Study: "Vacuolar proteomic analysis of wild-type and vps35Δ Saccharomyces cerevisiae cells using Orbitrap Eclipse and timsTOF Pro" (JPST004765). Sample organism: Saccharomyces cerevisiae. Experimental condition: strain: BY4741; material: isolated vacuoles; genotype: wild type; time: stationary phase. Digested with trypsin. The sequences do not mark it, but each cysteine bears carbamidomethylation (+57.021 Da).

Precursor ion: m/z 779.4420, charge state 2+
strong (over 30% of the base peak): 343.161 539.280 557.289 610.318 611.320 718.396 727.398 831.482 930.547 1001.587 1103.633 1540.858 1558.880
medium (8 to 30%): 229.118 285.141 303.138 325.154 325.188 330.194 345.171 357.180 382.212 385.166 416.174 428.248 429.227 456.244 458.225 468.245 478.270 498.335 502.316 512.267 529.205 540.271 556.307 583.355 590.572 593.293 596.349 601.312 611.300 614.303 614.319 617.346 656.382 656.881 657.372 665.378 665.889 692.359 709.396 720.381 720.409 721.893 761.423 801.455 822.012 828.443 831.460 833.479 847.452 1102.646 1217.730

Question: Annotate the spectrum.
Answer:
  502.316 y4
  617.346 y5 +D
  718.396 y6 +T
  831.482 y7 +I
  930.547 y8 +V
  1001.587 y9 +A
  1102.646 y10 +T
  665.378 y12++ +NL
  229.118 b2 +VE
  343.161 b3 +N
  456.244 b4 +L
  557.289 b5 +T
  727.398 b7 +AV
  656.382 y12-H2O++
  325.154 b3-H2O
  539.280 b5-H2O
  540.271 b5-NH3
  610.318 b6-H2O
  611.300 b6-NH3
  709.396 b7-H2O
  428.248 a4
  458.225 internal ENLT
  656.881 y12-H2O++ iso1

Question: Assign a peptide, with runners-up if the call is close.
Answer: VENLTAVITDLLEK
ID confidence: very strong

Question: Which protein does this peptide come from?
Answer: Calcium channel YVC1 (YVC1, Q12324), residues 654 to 667.